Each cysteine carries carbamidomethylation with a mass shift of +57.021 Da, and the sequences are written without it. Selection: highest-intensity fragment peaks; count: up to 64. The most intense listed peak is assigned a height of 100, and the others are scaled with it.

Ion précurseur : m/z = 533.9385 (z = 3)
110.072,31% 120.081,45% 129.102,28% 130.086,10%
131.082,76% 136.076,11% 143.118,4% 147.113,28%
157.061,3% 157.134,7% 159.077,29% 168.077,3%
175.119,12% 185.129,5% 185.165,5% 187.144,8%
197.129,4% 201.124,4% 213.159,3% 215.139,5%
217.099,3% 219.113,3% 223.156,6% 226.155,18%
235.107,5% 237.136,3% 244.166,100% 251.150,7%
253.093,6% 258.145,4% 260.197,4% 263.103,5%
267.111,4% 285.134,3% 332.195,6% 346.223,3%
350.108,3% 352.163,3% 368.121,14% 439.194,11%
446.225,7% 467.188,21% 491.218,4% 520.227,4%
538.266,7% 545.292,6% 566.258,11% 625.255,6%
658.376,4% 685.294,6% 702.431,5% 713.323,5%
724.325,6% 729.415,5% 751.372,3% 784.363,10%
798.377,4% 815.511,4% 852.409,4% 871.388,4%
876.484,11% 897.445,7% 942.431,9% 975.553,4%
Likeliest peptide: SAVDDHVFALVSDPK
Certainty: very high, 99%
Molecular formula: C71H110N18O24 | Explained intensity: 74% | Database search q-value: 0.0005 | Specificity: one end was not made by the enzyme | Residues the ladder does not order: S1-A2, D4-H6, S12-D13
Fragment ions: {"H immonium": 110.072, "F immonium": 120.081, "y1-18": 129.102, "y1-17": 130.086, "a2": 131.082, "y1": 147.113, "int AL-28": 157.134, "b2": 159.077, "int AL": 185.129, "int LV-28": 185.165, "int LV": 213.159, "int FA": 219.113, "y2-18": 226.155, "int HV": 237.136, "y2": 244.166, "int DH": 253.093, "b3": 258.145, "int FAL": 332.195, "int DHV": 352.163, "int DDH": 368.121, "y4": 446.225, "int VDDH": 467.188, "y5": 545.292, "b6": 625.255, "y6": 658.376, "b7": 724.325, "y7": 729.415, "b8": 871.388, "y8": 876.484, "b9": 942.431, "y9": 975.553}

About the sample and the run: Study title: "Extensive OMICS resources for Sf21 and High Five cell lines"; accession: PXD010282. Organisms in this study: Spodoptera frugiperda and Trichoplusia ni. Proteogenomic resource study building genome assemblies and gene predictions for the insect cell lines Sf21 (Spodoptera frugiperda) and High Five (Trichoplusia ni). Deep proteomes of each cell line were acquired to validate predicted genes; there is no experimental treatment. Sample conditions: strain: Sf21; material: cells; extract: tryptic peptides, high pH reversed-phase prefractionated; method: MaxQuant Andromeda peak list, HCD FTMS. The digestion used trypsin. The peak lists were processed by MaxQuant, which moves fragments of known charge to their 1+ m/z.